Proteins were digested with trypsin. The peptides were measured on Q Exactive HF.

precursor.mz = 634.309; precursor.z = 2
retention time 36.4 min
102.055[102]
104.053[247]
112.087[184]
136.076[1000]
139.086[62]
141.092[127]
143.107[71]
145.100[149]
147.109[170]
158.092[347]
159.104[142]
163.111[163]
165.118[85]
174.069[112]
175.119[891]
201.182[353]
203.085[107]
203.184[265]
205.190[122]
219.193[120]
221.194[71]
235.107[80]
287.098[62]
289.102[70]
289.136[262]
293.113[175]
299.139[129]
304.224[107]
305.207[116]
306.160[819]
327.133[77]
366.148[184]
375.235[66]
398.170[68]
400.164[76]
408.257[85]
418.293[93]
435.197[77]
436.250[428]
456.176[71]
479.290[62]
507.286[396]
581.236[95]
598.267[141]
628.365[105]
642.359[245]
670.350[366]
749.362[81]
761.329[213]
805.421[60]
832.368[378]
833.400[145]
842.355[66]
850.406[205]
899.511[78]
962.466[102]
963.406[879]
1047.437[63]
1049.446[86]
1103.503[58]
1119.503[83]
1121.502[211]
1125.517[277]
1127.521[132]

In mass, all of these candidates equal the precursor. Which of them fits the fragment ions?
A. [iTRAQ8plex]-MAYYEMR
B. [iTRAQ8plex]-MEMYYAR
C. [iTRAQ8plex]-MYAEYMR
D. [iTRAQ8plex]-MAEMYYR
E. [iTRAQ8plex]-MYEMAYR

The answer is A.

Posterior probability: 99%
Labelled peaks:
102.055	imm. E
104.053	imm. M
112.087	imm. R-NH3
136.076	imm. Y
158.092	y1-NH3
175.119	y1
235.107	int(AY)
289.136	y2-NH3
293.113	int(YE)
299.139	int(YY-CO)
306.160	y2
327.133	int(YY)
398.170	int(AYY)
408.257	a1
435.197	y3
436.250	b1
456.176	int(YYE)
479.290	a2
507.286	b2
581.236	y4-NH3
598.267	y4
642.359	a3
670.350	b3
761.329	y5
805.421	a4
832.368	y6
833.400	b4
962.466	b5